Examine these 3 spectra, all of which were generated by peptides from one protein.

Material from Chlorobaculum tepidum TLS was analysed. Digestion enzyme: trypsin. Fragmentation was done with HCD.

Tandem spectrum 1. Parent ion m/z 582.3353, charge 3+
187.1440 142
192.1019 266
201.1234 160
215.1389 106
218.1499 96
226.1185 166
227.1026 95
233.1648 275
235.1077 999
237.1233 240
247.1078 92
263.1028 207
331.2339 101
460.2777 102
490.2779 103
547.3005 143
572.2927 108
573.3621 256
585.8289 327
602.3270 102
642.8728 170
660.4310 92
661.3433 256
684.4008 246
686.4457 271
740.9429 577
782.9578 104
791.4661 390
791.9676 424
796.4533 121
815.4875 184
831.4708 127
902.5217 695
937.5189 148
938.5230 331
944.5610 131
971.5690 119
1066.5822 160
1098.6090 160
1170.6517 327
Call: YTILRPGGLLNGPAFR (confidence 0.99)
Ion assignments: internal GPA = 226.12, a2 = 237.12, b2-18 = 247.11, y4 = 490.28, y5 = 547.30, y6 = 661.34, y13(2+) = 684.40, y14(2+) = 740.94, y15-17(2+) = 782.96, y15(2+) = 791.47, y15(2+) M+1 = 791.97, b9 = 971.57, y11 = 1098.61
Probable second peptide in the scan: LFTVLPELTKEQLGR/3 at m/z 582.00, with y5 = 602.33, y7 = 831.47, y8 = 944.56, y10 = 1170.65

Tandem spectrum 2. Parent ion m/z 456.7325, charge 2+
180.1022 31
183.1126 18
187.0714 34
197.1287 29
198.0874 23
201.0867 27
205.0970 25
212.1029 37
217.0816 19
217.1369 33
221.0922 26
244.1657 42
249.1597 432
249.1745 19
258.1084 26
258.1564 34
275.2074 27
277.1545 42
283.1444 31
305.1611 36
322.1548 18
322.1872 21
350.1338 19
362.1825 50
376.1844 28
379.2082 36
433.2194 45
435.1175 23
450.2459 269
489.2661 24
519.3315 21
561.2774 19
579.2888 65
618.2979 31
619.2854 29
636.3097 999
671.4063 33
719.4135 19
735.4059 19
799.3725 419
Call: LYGEAGFR (confidence 0.99)
Ion assignments: internal GE = 187.07, internal EA = 201.09, internal GF = 205.10, internal YG = 221.09, a2 = 249.16, internal GEA = 258.11, b2 = 277.15, y2-17 = 305.16, y2 = 322.19, internal YGE = 350.13, y3-17 = 362.18, y3 = 379.21, y4-17 = 433.22, y4 = 450.25, y5-18 = 561.28, y5 = 579.29, y6-18 = 618.30, y6-17 = 619.29, y6 = 636.31, y7 = 799.37

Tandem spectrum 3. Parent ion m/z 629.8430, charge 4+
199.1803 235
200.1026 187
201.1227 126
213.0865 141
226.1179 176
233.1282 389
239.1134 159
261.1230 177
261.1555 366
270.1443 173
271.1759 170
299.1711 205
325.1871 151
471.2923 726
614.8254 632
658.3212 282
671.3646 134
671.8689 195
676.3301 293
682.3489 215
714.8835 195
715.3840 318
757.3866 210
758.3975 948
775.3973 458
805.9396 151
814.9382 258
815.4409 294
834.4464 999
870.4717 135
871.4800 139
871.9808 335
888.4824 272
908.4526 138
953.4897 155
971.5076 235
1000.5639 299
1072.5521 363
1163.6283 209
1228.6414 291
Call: AAGVETFVLISSLGVTHPEHPLNK (confidence 0.99)
Ion assignments: b3 = 200.10, internal IS = 201.12, internal TH = 239.11, y2 = 261.16, a4 = 271.18, b4 = 299.17, internal PLN = 325.19, y4 = 471.29, y11(2+) = 614.83, b7-18 = 658.32, y12(2+) = 671.36, y12(2+) M+1 = 671.87, b7 = 676.33, y13(2+) = 714.88, y13(2+) M+1 = 715.38, b8-18 = 757.39, y14(2+) = 758.40, b8 = 775.40, y15-18(2+) = 805.94, y15(2+) = 814.94, y15(2+) M+1 = 815.44, y7 = 834.45, b9-18 = 870.47, y16(2+) = 871.48, b9 = 888.48, y8-18 = 953.49, y8 = 971.51, y9 = 1072.55, y11 = 1228.64

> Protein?
NAD(P)-binding domain-containing protein (CT1076, Q8KDH4).

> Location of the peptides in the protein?
AAGVETFVLISSLGVTHPEHPLNK (109-132), LYGEAGFR (150-157), YTILRPGGLLNGPAFR (158-173).

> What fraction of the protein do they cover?
Coverage = 48/233 residues = 21%.